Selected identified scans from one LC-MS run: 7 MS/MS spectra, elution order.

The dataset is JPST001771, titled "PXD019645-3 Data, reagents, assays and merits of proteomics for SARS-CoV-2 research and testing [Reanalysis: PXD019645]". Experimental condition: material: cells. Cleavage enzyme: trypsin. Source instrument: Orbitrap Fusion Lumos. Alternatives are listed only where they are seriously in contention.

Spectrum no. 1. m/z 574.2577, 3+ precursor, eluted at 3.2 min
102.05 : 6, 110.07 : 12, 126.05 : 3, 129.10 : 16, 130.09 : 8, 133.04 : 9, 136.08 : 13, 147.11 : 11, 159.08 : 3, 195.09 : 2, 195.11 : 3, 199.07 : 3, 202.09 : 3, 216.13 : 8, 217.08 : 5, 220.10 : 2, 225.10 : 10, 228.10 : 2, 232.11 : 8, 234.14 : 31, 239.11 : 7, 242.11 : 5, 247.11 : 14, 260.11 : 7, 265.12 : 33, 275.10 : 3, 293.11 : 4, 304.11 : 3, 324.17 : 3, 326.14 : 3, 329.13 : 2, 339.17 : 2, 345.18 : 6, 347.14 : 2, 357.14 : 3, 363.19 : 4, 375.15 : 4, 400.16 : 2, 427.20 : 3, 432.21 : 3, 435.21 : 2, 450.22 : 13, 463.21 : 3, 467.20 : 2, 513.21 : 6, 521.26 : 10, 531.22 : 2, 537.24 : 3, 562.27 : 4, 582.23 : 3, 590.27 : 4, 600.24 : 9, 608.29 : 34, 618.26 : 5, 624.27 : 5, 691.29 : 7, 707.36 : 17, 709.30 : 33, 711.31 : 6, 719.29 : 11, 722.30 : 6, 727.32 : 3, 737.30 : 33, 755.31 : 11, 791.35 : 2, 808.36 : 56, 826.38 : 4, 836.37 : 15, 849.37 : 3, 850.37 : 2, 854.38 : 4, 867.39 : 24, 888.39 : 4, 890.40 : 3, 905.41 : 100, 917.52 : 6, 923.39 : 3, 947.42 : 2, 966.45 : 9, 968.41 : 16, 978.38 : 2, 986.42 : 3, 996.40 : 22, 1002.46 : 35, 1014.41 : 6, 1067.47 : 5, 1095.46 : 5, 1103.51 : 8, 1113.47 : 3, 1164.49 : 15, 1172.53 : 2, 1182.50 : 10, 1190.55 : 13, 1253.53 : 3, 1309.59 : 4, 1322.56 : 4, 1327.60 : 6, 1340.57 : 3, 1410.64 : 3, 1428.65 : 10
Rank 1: EYTHSHVC[+57.0215]VSASESK
Match probability: 0.99
Also possible: -
Backbone bonds with an ion: 13 of 14
Annotated peaks:
* 102.05 = a1
* 110.07 = immonium H
* 129.10 = y1-H2O
* 130.09 = y1-NH3
* 133.04 = immonium C(cam)
* 136.08 = immonium Y
* 147.11 = y1
* 159.08 = int SA
* 199.07 = int SE-H2O
* 216.13 = y2-H2O
* 217.08 = int SE
* 225.10 = int HS
* 232.11 = int VC[+57.0215]-CO
* 234.14 = y2
* 239.11 = int TH
* 260.11 = int VC[+57.0215]
* 265.12 = a2
* 275.10 = b2-H2O
* 293.11 = b2
* 304.11 = int SES
* 324.17 = int SHV
* 326.14 = int THS
* 329.13 = int C[+57.0215]VS-H2O
* 345.18 = y3-H2O
* 347.14 = int C[+57.0215]VS
* 363.19 = y3
* 375.15 = int SASE
* 432.21 = y4-H2O
* 450.22 = y4
* 463.21 = int THSH
* 513.21 = b4-H2O
* 521.26 = y5
* 531.22 = b4
* 590.27 = y6-H2O
* 600.24 = b5-H2O
* 608.29 = y6
* 618.26 = b5
* 707.36 = y7
* 727.32 = a6
* 737.30 = b6-H2O
* 755.31 = b6
* 826.38 = a7
* 836.37 = b7-H2O
* 849.37 = y8-H2O
* 850.37 = y8-NH3
* 854.38 = b7
* 867.39 = y8
* 966.45 = y9
* 986.42 = a8
* 996.40 = b8-H2O
* 1014.41 = b8
* 1095.46 = b9-H2O
* 1103.51 = y10
* 1113.47 = b9
* 1172.53 = y11-H2O
* 1182.50 = b10-H2O
* 1190.55 = y11
* 1253.53 = b11-H2O
* 1309.59 = y12-H2O
* 1327.60 = y12
* 1340.57 = b12-H2O
* 1410.64 = y13-H2O
* 1428.65 = y13

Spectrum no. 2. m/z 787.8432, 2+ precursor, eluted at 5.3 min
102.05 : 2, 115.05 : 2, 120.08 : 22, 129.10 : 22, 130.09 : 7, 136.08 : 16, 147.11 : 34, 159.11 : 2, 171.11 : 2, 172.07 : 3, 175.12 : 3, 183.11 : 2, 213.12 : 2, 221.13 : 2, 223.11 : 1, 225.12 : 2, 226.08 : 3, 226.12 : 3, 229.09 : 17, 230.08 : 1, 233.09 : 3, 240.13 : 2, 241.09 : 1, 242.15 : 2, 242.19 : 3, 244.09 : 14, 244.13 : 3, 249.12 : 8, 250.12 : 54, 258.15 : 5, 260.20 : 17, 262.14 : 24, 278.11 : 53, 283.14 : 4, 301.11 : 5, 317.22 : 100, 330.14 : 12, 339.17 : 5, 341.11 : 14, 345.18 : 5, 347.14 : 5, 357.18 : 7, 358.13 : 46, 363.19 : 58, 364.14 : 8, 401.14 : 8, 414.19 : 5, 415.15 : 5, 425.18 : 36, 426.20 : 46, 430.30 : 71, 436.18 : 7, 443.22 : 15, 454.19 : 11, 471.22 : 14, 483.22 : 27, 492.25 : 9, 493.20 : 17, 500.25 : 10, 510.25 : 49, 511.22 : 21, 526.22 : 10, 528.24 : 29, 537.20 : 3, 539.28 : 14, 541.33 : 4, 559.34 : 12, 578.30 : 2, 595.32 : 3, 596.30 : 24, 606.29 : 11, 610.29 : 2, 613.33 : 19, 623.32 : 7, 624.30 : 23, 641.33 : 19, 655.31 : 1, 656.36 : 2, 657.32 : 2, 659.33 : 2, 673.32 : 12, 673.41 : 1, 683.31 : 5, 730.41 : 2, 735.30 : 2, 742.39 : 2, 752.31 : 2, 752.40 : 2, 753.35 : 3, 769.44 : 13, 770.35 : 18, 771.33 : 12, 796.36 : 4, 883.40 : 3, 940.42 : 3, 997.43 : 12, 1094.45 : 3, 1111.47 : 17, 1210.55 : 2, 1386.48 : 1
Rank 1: GGYSVNGGSGENTYGR
Match probability: 0.90
Also possible: -
Backbone bonds with an ion: 10 of 15
Annotated peaks:
* 102.05 = immonium E
* 115.05 = b2
* 136.08 = immonium Y
* 175.12 = y1
* 250.12 = a3
* 278.11 = b3
* 347.14 = b4-H2O
* 610.29 = y5
* 796.36 = y7
* 883.40 = y8
* 940.42 = y9
* 997.43 = y10
* 1094.45 = y11-NH3
* 1111.47 = y11
* 1210.55 = y12

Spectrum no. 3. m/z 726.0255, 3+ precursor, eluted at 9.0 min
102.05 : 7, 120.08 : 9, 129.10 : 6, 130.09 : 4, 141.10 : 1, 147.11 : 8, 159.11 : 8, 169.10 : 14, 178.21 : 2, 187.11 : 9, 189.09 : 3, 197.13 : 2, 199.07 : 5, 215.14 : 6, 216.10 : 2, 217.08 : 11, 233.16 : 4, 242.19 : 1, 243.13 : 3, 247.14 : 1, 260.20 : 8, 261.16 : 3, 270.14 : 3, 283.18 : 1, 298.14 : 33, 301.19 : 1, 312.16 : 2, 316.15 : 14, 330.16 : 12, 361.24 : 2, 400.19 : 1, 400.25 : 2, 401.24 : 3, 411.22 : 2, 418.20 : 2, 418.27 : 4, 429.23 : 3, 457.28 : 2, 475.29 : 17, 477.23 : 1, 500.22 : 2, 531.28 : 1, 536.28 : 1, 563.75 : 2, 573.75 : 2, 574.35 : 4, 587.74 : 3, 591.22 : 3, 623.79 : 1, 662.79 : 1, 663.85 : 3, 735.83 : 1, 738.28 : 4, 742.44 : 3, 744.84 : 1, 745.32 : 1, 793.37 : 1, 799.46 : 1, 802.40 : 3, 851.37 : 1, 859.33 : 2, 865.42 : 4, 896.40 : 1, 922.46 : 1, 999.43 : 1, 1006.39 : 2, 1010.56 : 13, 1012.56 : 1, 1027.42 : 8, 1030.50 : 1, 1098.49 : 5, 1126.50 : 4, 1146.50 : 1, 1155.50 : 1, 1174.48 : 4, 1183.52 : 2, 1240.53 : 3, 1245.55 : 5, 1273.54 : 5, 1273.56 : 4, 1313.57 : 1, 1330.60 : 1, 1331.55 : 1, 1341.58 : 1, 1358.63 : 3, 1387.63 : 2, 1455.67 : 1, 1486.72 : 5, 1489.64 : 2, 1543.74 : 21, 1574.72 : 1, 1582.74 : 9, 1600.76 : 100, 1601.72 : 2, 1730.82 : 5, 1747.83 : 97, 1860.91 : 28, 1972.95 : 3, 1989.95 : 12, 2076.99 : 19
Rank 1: VSELFGGC[+57.0215]C[+57.0215]RPGGGPAVGGTLK
Match probability: 0.99
Also possible: -
Backbone bonds with an ion: 17 of 21
Annotated peaks:
* 102.05 = immonium E
* 120.08 = immonium F
* 129.10 = y1-H2O
* 130.09 = y1-NH3
* 147.11 = y1
* 159.11 = a2
* 169.10 = b2-H2O
* 187.11 = b2
* 189.09 = int SE-CO
* 197.13 = int TL-H2O
* 199.07 = int SE-H2O
* 215.14 = int TL
* 216.10 = int GGT
* 217.08 = int SE
* 233.16 = int LF-CO
* 242.19 = y2-H2O
* 243.13 = int EL
* 260.20 = y2
* 261.16 = int LF
* 298.14 = b3-H2O
* 312.16 = int SEL-H2O
* 316.15 = b3
* 330.16 = int SEL
* 361.24 = y3
* 400.25 = y4-H2O
* 401.24 = y4-NH3
* 411.22 = b4-H2O
* 418.27 = y4
* 429.23 = b4
* 457.28 = y5-H2O
* 475.29 = y5
* 477.23 = int SELF
* 574.35 = y6
* 663.85 = y14²⁺
* 742.44 = y8
* 799.46 = y9
* 865.42 = y18-H2O²⁺
* 1010.56 = y12
* 1245.55 = b11-H2O
* 1486.72 = y15
* 1543.74 = y16
* 1582.74 = y17-H2O
* 1600.76 = y17
* 1730.82 = y18-NH3
* 1747.83 = y18
* 1860.91 = y19
* 1989.95 = y20
* 2076.99 = y21

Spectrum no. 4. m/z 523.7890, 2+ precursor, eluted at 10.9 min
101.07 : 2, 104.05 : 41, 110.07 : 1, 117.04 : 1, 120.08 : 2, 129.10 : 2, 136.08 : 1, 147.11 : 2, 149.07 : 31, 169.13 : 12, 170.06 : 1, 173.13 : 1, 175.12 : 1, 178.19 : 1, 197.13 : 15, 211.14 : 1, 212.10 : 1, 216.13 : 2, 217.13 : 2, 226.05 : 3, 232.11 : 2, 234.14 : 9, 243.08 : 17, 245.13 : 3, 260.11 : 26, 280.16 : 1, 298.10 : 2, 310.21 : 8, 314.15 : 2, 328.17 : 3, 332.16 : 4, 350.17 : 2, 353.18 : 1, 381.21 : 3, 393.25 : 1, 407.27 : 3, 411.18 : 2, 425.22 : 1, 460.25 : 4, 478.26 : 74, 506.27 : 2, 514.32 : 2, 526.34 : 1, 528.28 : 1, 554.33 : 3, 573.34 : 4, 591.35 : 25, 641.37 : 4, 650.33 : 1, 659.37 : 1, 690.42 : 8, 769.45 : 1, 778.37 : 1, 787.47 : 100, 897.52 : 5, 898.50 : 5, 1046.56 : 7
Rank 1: MQPVLPFSK
Match probability: 0.99
Also possible: -
Backbone bonds with an ion: 7 of 8
Annotated peaks:
* 101.07 = immonium Q
* 104.05 = immonium M
* 120.08 = immonium F
* 129.10 = y1-H2O
* 147.11 = y1
* 169.13 = int PV-CO
* 197.13 = int PV
* 211.14 = int LP
* 216.13 = y2-H2O
* 217.13 = int PF-CO
* 232.11 = a2
* 234.14 = y2
* 243.08 = b2-NH3
* 245.13 = int PF
* 260.11 = b2
* 310.21 = int PVL
* 314.15 = int PFS-H2O
* 332.16 = int PFS
* 381.21 = y3
* 460.25 = y4-H2O
* 478.26 = y4
* 554.33 = int PVLPF
* 573.34 = y5-H2O
* 591.35 = y5
* 641.37 = int PVLPFS
* 690.42 = y6
* 769.45 = y7-H2O
* 787.47 = y7
* 897.52 = y8-H2O
* 898.50 = y8-NH3

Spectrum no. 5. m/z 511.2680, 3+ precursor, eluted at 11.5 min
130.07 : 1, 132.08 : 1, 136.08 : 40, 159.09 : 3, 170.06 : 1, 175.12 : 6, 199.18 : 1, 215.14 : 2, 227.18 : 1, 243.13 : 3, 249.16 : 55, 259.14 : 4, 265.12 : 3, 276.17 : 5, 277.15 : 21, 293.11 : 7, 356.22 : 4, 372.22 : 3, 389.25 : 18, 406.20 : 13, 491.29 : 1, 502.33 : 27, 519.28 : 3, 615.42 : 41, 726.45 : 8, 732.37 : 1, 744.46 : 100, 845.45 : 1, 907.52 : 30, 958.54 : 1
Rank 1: WTASQLLDHSFVK
Match probability: 0.90
Also possible: -
Backbone bonds with an ion: 3 of 12
Annotated peaks:
* 159.09 = immonium W
* 732.37 = y6
* 845.45 = y7
* 958.54 = y8

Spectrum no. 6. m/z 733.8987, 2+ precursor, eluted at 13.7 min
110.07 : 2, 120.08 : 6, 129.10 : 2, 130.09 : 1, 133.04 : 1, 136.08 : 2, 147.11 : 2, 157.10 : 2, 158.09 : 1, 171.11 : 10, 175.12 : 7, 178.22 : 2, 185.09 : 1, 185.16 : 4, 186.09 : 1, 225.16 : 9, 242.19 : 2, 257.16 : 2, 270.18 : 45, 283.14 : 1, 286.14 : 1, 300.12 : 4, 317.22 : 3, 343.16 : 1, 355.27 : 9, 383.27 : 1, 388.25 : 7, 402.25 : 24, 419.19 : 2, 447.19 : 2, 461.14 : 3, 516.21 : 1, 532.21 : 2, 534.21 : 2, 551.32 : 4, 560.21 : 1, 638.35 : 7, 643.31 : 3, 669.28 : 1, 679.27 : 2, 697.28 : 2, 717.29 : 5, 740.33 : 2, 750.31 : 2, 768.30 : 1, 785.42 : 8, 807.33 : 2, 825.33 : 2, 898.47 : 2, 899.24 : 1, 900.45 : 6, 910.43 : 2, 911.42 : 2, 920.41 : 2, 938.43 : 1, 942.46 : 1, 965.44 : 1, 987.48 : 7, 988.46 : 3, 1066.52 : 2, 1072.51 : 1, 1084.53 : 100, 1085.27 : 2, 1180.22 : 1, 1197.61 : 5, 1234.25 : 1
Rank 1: LGVIPSDFSYAGLK
Match probability: 0.99
Also possible: -
Backbone bonds with an ion: 11 of 13
Annotated peaks:
* 120.08 = immonium F
* 129.10 = y1-H2O
* 130.09 = y1-NH3
* 136.08 = immonium Y
* 147.11 = y1
* 157.10 = int GV
* 171.11 = b2
* 185.09 = int PS
* 242.19 = a3
* 270.18 = b3
* 300.12 = int PSD
* 317.22 = y3
* 355.27 = a4
* 383.27 = b4
* 388.25 = y4
* 447.19 = int PSDF
* 534.21 = int PSDFS
* 551.32 = y5
* 638.35 = y6
* 697.28 = int PSDFSY
* 785.42 = y7
* 898.47 = b9-H2O
* 900.45 = y8
* 987.48 = y9
* 1066.52 = y10-H2O
* 1084.53 = y10
* 1197.61 = y11

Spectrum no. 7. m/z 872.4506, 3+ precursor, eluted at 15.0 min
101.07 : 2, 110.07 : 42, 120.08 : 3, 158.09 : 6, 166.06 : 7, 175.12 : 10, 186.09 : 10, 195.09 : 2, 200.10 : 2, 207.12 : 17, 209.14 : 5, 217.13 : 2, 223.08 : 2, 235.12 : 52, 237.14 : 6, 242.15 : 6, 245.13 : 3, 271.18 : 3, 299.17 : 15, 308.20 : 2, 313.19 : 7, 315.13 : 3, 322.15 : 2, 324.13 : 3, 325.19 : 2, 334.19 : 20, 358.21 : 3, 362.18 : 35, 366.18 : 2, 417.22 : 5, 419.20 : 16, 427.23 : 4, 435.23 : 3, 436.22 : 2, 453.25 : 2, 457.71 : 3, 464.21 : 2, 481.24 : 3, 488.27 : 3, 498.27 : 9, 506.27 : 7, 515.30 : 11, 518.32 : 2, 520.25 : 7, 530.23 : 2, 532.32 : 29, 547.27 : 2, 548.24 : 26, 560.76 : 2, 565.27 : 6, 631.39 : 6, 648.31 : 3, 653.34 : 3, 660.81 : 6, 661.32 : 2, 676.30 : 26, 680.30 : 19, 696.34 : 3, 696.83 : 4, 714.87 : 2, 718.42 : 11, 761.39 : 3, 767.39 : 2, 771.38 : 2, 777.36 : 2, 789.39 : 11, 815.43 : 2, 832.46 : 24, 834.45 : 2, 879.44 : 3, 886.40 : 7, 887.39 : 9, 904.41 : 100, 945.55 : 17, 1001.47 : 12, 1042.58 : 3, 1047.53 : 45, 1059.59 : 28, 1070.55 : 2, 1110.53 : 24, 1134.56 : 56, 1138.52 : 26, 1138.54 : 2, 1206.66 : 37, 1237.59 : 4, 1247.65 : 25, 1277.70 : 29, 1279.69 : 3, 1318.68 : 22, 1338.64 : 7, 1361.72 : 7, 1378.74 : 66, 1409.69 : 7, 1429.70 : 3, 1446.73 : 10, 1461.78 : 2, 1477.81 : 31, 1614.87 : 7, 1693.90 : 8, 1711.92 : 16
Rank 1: [-17.0265]-QIHGEQLDPHVTAFNLNSVPFIR
Match probability: 0.99
Also possible: -
Backbone bonds with an ion: 18 of 22
Annotated peaks:
* 101.07 = immonium Q
* 110.07 = immonium H
* 120.08 = immonium F
* 158.09 = y1-NH3
* 175.12 = y1
* 195.09 = int HG
* 207.12 = int PH-CO
* 209.14 = int HV-CO
* 217.13 = int PF-CO
* 235.12 = int PH
* 237.14 = int HV
* 242.15 = int QL
* 245.13 = int PF
* 271.18 = y2-NH3
* 315.13 = int GEQ
* 324.13 = int HGE
* 334.19 = a3
* 358.21 = int PFI
* 362.18 = b3
* 419.20 = b4
* 435.23 = int PHVT
* 506.27 = int PHVTA
* 515.30 = y4-NH3
* 520.25 = a5
* 530.23 = b5-H2O
* 532.32 = y4
* 548.24 = b5
* 560.76 = b10-H2O²⁺
* 631.39 = y5
* 648.31 = a6
* 653.34 = int PHVTAF
* 660.81 = b12-H2O²⁺
* 676.30 = b6
* 696.34 = b13-H2O²⁺
* 696.83 = b13-NH3²⁺
* 718.42 = y6
* 761.39 = a7
* 771.38 = b7-H2O
* 789.39 = b7
* 815.43 = y7-NH3
* 832.46 = y7
* 886.40 = b8-H2O
* 887.39 = b8-NH3
* 904.41 = b8
* 945.55 = y8
* 1001.47 = b9
* 1059.59 = y9
* 1110.53 = a10
* 1138.52 = b10
* 1206.66 = y10
* 1237.59 = b11
* 1277.70 = y11
* 1338.64 = b12
* 1361.72 = y12-NH3
* 1378.74 = y12
* 1409.69 = b13
* 1477.81 = y13
* 1614.87 = y14
* 1693.90 = y15-H2O
* 1711.92 = y15